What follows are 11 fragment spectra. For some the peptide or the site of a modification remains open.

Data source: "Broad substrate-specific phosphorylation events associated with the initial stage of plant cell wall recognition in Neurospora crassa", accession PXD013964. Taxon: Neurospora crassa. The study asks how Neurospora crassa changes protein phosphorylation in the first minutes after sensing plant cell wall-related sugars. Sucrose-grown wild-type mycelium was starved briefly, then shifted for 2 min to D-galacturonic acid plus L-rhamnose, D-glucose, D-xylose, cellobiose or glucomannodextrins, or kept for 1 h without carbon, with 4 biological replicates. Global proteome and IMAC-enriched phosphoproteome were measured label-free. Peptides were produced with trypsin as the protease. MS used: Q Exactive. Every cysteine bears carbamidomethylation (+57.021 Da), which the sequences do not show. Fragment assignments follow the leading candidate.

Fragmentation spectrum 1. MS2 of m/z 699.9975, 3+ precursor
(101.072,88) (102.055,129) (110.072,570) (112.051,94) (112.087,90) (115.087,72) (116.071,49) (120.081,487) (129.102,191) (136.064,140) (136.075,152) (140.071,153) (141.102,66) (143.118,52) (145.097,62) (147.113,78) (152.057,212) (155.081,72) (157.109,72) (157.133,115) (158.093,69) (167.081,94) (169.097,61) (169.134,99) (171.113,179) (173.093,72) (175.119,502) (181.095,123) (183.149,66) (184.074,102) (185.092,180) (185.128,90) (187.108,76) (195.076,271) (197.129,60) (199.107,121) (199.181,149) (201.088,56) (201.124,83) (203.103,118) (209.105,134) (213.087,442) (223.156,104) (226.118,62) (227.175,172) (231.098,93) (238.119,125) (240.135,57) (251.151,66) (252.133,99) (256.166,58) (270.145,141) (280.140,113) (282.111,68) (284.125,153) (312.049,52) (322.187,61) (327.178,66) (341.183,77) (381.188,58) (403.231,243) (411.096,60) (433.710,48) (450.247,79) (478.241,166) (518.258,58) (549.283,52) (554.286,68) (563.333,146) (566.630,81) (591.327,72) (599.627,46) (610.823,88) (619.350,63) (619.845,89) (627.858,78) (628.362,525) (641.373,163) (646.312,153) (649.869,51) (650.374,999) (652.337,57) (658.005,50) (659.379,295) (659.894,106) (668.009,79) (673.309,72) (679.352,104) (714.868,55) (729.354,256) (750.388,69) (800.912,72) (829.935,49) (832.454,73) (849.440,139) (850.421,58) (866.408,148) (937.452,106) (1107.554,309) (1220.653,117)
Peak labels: 101.072: Imm-Q; 102.055: a1; 110.072: Imm-H; 112.087: Imm-R-NH3; 157.109: y1-H2O; 158.093: y1-NH3; 175.119: y1; 203.103: a2; 213.087: b2-H2O; 231.098: b2; 252.133: int TAP-H2O; 270.145: int TAP; 280.140: int AAH; 284.125: b3-H2O; 322.187: int AHI; 341.183: int APTA; 381.188: int TAAH; 403.231: y3; 433.710: y7-H3PO4²⁺; 478.241: int PTAAH; 518.258: y4; 554.286: y10-H3PO4²⁺; 591.327: int PTAAHI; 610.823: y11-H3PO4²⁺; 646.312: y5; 679.352: y12-H3PO4²⁺; 714.868: y13-H3PO4²⁺; 729.354: y6-H3PO4; 750.388: y14-H3PO4²⁺; 800.912: y15-H3PO4²⁺; 849.440: y16-H3PO4²⁺; 866.408: y7-H3PO4; 937.452: y8-H3PO4; 1107.554: y10-H3PO4
Ranking: {"ETAPTAAHIGLAHT[+79.9663]QDVER at M+1": 0.99}
Modifications: phosphorylation on T14 | Order not shown by the fragments: E1-T2, A3-T14, V17-E18

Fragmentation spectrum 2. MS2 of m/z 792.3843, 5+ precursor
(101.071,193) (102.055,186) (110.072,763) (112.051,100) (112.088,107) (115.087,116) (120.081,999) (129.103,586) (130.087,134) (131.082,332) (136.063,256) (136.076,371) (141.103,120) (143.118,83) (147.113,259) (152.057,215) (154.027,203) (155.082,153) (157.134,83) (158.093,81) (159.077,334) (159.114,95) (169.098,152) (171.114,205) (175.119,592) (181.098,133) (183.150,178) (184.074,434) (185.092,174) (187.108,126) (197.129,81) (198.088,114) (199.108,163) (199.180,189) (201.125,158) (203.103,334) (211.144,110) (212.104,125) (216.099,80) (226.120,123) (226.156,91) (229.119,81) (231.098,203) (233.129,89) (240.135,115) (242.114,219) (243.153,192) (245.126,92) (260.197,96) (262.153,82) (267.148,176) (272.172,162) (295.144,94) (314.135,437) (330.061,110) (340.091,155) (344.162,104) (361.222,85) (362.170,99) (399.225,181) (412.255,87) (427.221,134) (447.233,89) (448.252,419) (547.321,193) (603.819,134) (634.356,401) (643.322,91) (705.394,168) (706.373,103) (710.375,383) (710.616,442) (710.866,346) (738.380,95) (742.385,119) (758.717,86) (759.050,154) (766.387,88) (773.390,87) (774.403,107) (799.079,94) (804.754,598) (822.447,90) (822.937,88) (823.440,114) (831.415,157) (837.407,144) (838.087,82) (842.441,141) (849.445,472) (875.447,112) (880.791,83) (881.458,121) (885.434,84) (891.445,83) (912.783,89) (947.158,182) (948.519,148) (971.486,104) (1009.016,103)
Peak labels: 101.071: Imm-Q; 102.055: Imm-E; 110.072: Imm-H; 112.088: Imm-R-NH3; 131.082: a2; 136.076: Imm-Y; 158.093: y1-NH3; 159.077: b2; 175.119: y1; 198.088: int AGS-H2O; 216.099: int AGS; 242.114: b3-H3PO4; 245.126: y2-NH3; 262.153: y2; 340.091: b3; 361.222: y3; 448.252: y4; 547.321: y5; 634.356: y6; 705.394: y7; 774.403: y8-H2O; 849.445: y9; 912.783: b26³⁺; 948.519: y10; 971.486: y20-H2O²⁺
Ranking: {"SAT[+79.9663]PYGQNHAGSAIPRPVLETQHAATGSEVGSASVSVSR at M+1": 0.65, "S[+79.9663]ATPYGQNHAGSAIPRPVLETQHAATGSEVGSASVSVSR at M+1": 0.10, "SATPYGQNHAGS[+79.9663]AIPRPVLETQHAATGSEVGSASVSVSR at M+1": 0.05, "something unlisted": 0.20}

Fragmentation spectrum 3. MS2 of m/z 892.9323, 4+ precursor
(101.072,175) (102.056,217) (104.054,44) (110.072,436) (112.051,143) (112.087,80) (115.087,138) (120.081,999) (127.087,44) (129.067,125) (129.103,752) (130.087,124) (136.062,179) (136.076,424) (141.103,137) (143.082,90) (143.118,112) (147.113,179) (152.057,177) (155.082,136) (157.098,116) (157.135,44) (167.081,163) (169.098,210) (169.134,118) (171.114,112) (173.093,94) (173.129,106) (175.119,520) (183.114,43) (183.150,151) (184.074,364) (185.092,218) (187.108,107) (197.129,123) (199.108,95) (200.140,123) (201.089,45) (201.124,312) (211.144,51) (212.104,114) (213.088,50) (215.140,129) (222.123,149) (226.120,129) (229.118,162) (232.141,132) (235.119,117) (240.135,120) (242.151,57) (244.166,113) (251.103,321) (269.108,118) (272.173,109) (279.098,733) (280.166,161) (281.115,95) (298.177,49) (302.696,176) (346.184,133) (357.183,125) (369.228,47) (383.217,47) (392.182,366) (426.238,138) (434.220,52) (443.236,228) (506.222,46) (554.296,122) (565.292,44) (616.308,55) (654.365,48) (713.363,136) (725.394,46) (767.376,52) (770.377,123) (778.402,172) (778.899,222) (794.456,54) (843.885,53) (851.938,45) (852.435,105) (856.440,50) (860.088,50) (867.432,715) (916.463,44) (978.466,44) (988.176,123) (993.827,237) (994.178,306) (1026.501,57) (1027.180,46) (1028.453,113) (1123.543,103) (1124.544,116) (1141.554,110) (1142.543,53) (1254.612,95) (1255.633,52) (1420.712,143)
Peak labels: 101.072: Imm-Q; 102.056: Imm-E; 112.087: Imm-R-NH3; 120.081: Imm-F; 136.076: Imm-Y; 175.119: y1; 251.103: a2; 272.173: y2; 279.098: b2; 280.166: int IPS-H2O; 298.177: int IPS; 369.228: y3; 392.182: b3; 426.238: int IPSQ; 565.292: y9²⁺; 778.402: y13²⁺; 778.899: y13²⁺+i; 851.938: y14²⁺; 852.435: y14²⁺+i; 1026.501: y26³⁺
Ranking: {"DYLVPSVEERS[+79.9663]PDVAKFPSEIPSQEYRPPR at M+1": 0.50, "DYLVPS[+79.9663]VEERSPDVAKFPSEIPSQEYRPPR at M+1": 0.40}

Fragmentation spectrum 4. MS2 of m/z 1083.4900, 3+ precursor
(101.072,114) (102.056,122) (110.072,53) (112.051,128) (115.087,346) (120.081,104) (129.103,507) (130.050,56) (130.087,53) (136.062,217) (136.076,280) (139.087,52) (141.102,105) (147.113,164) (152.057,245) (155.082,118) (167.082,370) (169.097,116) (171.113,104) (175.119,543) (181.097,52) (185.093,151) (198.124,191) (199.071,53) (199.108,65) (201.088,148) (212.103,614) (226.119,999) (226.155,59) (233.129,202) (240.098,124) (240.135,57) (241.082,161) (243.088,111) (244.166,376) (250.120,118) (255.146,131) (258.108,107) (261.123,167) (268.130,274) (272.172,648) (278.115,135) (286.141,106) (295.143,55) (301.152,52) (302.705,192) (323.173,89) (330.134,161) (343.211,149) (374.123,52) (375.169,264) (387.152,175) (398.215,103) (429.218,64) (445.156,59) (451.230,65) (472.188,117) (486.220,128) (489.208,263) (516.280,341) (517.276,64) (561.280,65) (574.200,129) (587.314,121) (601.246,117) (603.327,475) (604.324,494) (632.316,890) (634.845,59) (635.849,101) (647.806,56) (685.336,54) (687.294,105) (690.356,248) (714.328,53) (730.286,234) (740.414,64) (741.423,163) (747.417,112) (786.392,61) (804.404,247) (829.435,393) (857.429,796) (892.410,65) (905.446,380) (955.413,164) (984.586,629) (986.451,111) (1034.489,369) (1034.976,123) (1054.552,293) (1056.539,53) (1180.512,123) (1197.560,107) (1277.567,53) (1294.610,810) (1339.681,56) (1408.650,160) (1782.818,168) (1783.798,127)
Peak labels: 101.072: Imm-Q; 102.056: Imm-E; 136.076: Imm-Y; 155.082: b2-H2O; 175.119: y1; 226.119: int APG; 255.146: y2-NH3; 268.130: int PST-H2O; 272.172: y2; 286.141: int PST; 323.173: int PQP; 330.134: b5²⁺; 343.211: y3; 375.169: int PNY; 398.215: b4-H3PO4; 429.218: b9-H3PO4²⁺; 451.230: int PGAPQ; 489.208: int PNYN; 561.280: b5-H3PO4; 603.327: y5; 632.316: b6-H3PO4; 647.806: y11²⁺; 690.356: y6; 730.286: b6; 786.392: b8-H3PO4; 804.404: y7; 857.429: b9-H3PO4; 905.446: y8; 955.413: b9; 1034.489: y9; 1180.512: b11; 1197.560: y10; 1277.567: b12; 1294.610: y11; 1408.650: y12; 1782.818: y15
Ranking: {"TAS[+79.9663]RYAPGAPQPSTPNYNPYETNSPYAPR at M+1": 0.55, "TAS[+79.9663]RYAPGAPQPSTPN[+0.9840]YNPYETNSPYAPR": 0.20, "T[+79.9663]ASRYAPGAPQPSTPNYNPYETNSPYAPR at M+1": 0.20}

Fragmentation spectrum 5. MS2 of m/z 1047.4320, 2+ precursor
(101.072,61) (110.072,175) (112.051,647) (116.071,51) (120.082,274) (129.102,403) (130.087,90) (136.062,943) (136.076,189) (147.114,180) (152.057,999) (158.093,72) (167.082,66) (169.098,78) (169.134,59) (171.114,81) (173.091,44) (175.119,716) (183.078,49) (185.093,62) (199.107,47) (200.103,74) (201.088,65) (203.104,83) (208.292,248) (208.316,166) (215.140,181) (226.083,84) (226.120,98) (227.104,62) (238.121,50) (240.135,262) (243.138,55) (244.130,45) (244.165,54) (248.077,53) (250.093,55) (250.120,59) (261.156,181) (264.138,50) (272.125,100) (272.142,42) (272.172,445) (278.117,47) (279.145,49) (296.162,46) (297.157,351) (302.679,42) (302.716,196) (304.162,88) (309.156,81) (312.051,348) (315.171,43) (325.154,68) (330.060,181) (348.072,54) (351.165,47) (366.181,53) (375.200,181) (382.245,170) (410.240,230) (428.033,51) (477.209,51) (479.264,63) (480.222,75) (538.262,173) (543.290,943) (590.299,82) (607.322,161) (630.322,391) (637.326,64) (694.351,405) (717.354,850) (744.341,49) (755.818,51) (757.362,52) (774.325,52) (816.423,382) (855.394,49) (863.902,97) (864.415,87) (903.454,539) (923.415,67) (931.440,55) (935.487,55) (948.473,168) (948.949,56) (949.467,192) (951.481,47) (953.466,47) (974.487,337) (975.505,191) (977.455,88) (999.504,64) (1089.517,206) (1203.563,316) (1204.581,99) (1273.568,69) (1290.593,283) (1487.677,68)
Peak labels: 101.072: Imm-Q; 158.093: y1-NH3; 171.114: b2; 175.119: y1; 240.135: b3-H3PO4; 272.125: int SSP; 297.157: b4-H3PO4; 304.162: y2; 375.200: y3; 410.240: b5-H3PO4; 543.290: y5; 630.322: y6; 717.354: y7; 744.341: y15-H3PO4²⁺; 816.423: y8; 903.454: y9; 974.487: y10; 1089.517: y11; 1203.563: y12; 1273.568: y13-NH3; 1290.593: y13; 1487.677: y15-H3PO4
Ranking: {"GLS[+79.9663]GLS[+79.9663]QSNDASVSSPAAER at M+1": 0.99}
Modifications: phosphorylation on S3 and phosphorylation on S6 | Order not shown by the fragments: G1-L2, S3-Q7, P16-A17

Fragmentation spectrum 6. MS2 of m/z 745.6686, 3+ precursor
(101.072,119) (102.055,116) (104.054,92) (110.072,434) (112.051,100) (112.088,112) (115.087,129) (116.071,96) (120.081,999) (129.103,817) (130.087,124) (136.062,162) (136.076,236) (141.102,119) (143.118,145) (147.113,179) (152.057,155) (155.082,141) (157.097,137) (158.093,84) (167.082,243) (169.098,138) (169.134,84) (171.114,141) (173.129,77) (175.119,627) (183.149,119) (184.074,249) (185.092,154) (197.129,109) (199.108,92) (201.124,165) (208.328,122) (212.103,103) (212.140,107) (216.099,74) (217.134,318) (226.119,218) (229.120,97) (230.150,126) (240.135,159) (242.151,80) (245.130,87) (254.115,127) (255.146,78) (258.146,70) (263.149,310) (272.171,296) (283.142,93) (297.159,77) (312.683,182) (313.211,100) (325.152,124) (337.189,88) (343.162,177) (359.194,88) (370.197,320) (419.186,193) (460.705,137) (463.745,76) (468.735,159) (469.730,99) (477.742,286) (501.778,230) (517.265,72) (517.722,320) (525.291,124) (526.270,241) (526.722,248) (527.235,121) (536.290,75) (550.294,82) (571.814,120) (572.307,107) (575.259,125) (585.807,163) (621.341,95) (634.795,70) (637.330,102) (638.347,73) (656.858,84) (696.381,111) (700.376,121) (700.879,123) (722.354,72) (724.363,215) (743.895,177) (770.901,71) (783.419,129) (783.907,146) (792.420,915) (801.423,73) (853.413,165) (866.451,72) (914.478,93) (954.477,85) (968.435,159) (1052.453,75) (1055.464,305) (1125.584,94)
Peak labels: 102.055: Imm-E; 112.088: Imm-R-NH3; 120.081: Imm-F; 158.093: y1-NH3; 175.119: y1; 212.140: b2-H2O; 230.150: b2; 359.194: b3; 550.294: y4; 637.330: y5; 724.363: y6; 853.413: y7; 968.435: y8; 1055.464: y9
Ranking: {"TKEKS[+79.9663]PSGNGLSDESSFLDR at M+1": 0.70, "TKEKSPS[+79.9663]GNGLSDESSFLDR at M+1": 0.15, "something unlisted": 0.15}

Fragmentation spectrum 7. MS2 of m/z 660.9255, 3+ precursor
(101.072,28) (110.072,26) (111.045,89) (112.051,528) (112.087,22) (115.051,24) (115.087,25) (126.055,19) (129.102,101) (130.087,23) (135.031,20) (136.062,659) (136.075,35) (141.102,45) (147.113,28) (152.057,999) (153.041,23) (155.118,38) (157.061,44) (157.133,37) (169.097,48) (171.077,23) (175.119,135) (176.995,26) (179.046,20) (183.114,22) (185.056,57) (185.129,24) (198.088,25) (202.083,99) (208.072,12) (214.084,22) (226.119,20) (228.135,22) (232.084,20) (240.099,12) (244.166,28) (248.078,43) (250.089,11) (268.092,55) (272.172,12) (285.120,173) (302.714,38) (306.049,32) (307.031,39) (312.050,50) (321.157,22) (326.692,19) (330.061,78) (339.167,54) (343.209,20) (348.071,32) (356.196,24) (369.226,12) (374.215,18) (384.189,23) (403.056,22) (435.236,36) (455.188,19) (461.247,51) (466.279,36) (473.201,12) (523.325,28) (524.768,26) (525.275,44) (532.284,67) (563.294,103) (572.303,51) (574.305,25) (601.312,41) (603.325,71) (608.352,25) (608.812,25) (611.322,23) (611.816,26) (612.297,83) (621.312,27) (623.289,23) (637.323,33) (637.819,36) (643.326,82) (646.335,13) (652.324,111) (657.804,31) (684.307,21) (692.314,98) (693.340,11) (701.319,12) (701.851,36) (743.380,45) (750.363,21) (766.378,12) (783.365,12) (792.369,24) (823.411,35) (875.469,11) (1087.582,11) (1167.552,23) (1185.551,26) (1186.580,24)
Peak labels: 101.072: Imm-Q; 112.087: Imm-R-NH3; 136.075: Imm-Y; 175.119: y1; 185.056: b2-NH3; 202.083: b2; 285.120: b3-H3PO4; 374.215: y3; 384.189: b4-H3PO4; 461.247: y4; 524.768: y10-H3PO4²⁺; 532.284: y5; 574.305: y11-H3PO4²⁺; 603.325: y6; 623.289: y11²⁺; 657.804: y12-H3PO4²⁺; 701.319: y13-H3PO4²⁺; 766.378: y7; 823.411: y8
Ranking: {"SNT[+79.9663]VSS[+79.9663]VRS[+79.9663]GYAASAQR": 0.90, "SNT[+79.9663]VS[+79.9663]SVRS[+79.9663]GYAASAQR": 0.10}
Modifications: phosphorylation on T3, phosphorylation on S6 and phosphorylation on S9 | Order not shown by the fragments: S1-N2, T3-S6, V7-S9, A15-Q16

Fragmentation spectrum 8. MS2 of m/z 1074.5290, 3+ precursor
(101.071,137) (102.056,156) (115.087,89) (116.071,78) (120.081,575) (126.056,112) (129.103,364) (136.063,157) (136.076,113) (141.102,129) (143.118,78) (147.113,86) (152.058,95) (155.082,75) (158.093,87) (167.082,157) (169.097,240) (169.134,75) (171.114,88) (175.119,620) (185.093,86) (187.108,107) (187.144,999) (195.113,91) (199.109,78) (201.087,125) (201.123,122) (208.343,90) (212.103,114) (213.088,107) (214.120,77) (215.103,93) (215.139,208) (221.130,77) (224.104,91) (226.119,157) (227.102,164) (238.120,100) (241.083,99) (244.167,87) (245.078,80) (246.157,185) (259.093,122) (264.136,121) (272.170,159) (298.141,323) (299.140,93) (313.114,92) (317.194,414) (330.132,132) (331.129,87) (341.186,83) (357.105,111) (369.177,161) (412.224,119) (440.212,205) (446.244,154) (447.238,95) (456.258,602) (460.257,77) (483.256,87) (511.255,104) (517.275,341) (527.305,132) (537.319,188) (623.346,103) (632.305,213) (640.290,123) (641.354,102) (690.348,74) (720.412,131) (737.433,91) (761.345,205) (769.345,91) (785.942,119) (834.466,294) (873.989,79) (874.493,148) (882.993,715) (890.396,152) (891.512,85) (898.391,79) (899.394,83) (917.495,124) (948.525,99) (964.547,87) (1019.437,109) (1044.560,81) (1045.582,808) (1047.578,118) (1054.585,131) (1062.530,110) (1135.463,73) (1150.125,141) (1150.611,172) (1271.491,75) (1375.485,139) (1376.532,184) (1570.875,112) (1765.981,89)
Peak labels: 120.081: Imm-F; 158.093: y1-NH3; 175.119: y1; 187.144: a2; 212.103: int GPG; 215.139: b2; 244.167: a3; 369.177: b4-H2O; 440.212: int NPDL; 456.258: y4; 720.412: y7-NH3; 737.433: y7; 785.942: y16²⁺; 834.466: y17²⁺; 873.989: y18-H2O²⁺; 874.493: y18-H2O²⁺+i; 882.993: y18²⁺; 891.512: y9; 948.525: y10; 1045.582: y11; 1570.875: y16
Ranking: {"TLGN[+0.9840]GTFNPDLGTS[+79.9663]PPPVSNKPGPGPIAPPSR at M+1": 0.80, "TLGNGTFN[+0.9840]PDLGTS[+79.9663]PPPVSNKPGPGPIAPPSR at M+1": 0.10, "something unlisted": 0.10}

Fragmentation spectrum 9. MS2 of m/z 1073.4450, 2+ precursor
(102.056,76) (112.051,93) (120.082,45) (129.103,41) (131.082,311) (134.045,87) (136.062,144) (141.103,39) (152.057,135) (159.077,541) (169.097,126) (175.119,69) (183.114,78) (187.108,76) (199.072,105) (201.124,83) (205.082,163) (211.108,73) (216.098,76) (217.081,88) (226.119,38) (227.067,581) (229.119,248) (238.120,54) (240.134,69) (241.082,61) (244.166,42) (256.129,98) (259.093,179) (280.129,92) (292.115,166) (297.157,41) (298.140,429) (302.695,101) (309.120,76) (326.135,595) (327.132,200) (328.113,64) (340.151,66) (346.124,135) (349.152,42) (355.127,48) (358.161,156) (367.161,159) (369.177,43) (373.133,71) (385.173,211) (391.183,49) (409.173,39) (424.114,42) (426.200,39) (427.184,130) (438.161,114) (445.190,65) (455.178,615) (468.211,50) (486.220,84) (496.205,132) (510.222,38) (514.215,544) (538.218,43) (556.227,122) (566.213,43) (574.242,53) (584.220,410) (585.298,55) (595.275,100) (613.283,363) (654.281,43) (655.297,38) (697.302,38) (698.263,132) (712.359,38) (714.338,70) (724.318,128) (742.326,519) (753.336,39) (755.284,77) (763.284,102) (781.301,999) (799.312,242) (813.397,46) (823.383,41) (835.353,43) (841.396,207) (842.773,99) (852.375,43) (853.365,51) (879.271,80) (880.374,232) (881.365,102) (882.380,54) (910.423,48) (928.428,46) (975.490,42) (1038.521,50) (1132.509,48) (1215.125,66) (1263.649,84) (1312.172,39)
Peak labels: -
Ranking: unassigned

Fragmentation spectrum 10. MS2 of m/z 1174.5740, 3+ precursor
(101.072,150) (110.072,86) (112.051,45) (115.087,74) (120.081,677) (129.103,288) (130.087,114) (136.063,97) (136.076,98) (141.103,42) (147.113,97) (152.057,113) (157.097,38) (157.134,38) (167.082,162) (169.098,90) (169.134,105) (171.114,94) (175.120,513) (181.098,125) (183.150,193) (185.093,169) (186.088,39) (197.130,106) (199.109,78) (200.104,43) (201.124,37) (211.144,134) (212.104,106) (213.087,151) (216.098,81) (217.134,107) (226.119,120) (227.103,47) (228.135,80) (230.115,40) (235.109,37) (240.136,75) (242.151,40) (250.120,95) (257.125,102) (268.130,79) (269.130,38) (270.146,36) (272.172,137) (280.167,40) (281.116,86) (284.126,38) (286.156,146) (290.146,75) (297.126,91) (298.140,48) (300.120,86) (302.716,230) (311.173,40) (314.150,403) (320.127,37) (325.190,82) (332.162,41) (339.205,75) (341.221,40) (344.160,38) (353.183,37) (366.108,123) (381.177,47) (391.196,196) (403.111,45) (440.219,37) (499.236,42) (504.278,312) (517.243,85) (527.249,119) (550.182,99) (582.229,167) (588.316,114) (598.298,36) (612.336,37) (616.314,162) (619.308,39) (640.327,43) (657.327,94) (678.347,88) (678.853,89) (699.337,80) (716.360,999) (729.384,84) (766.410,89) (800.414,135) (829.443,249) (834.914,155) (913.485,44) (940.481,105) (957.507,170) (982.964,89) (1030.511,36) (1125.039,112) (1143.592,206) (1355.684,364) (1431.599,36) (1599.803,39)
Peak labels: 101.072: Imm-Q; 120.081: Imm-F; 175.120: y1; 185.093: b2-H3PO4; 186.088: int GAG; 228.135: int AGV; 290.146: y2; 300.120: int PDS; 314.150: int PSF-H2O; 332.162: int PSF; 339.205: int QPL; 341.221: int VQL; 344.160: int SQQ; 366.108: int T[+79.9663]PS; 391.196: y3; 504.278: y4; 517.243: int PSFGAG; 527.249: int PDSVQ; 619.308: y5; 678.347: y12²⁺; 678.853: y12²⁺+i; 699.337: y6-NH3; 716.360: y6; 800.414: y14²⁺; 829.443: y7; 834.914: y15-H2O²⁺; 913.485: b10-H3PO4; 940.481: y8-NH3; 957.507: y8; 1143.592: y10; 1355.684: y12; 1599.803: y14
Ranking: {"TT[+79.9663]PSFGAGVLASQQPLPTSPFPDSVQLPDITDR at M+2": 0.45, "TTPSFGAGVLASQQPLPTS[+79.9663]PFPDSVQLPDITDR at M+2": 0.25, "T[+79.9663]TPSFGAGVLASQQPLPTSPFPDSVQLPDITDR at M+2": 0.15, "something unlisted": 0.15}

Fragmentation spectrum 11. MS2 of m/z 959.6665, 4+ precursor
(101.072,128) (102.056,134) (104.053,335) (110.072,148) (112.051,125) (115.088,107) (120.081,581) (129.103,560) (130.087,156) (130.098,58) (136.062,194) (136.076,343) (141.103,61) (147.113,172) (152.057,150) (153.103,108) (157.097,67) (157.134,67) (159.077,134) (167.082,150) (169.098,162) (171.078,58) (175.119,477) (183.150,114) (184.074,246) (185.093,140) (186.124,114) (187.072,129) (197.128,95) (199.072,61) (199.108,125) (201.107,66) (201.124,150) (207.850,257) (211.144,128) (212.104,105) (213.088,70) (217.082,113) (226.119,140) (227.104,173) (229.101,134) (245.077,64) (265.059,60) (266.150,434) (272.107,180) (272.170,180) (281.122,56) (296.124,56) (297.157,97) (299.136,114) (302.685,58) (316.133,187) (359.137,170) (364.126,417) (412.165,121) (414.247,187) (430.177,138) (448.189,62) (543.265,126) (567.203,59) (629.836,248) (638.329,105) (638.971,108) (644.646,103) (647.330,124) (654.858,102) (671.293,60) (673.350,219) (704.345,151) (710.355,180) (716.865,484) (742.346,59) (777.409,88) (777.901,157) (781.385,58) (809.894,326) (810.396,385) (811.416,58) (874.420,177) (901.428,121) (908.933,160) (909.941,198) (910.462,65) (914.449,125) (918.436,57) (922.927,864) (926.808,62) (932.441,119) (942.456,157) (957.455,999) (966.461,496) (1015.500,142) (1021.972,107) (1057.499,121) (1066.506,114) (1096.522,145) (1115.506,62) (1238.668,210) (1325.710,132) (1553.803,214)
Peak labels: 101.072: Imm-Q; 102.056: Imm-E; 104.053: Imm-M; 120.081: Imm-F; 159.077: b2; 175.119: y1; 272.107: b3-H2O; 359.137: b4-H2O; 414.247: y4; 430.177: b5-H2O; 448.189: b5; 543.265: b6-H2O; 629.836: y11²⁺; 671.293: y18³⁺; 673.350: y12²⁺; 716.865: y13²⁺; 781.385: y14²⁺; 809.894: y15²⁺; 810.396: y15²⁺+i; 874.420: y16²⁺; 908.933: y17-H3PO4²⁺; 957.455: y18-H3PO4²⁺; 1021.972: y19-H3PO4²⁺; 1057.499: y20-H3PO4²⁺
Ranking: {"ASMSAIANKFQDNEDAEPS[+79.9663]EGESSPFEEVSRPAAR at M+2": 0.70, "ASMS[+79.9663]AIANKFQDN[+0.9840]EDAEPSEGESSPFEEVSRPAAR at M+1": 0.05, "ASMS[+79.9663]AIAN[+0.9840]KFQDNEDAEPSEGESSPFEEVSRPAAR at M+1": 0.05, "something unlisted": 0.20}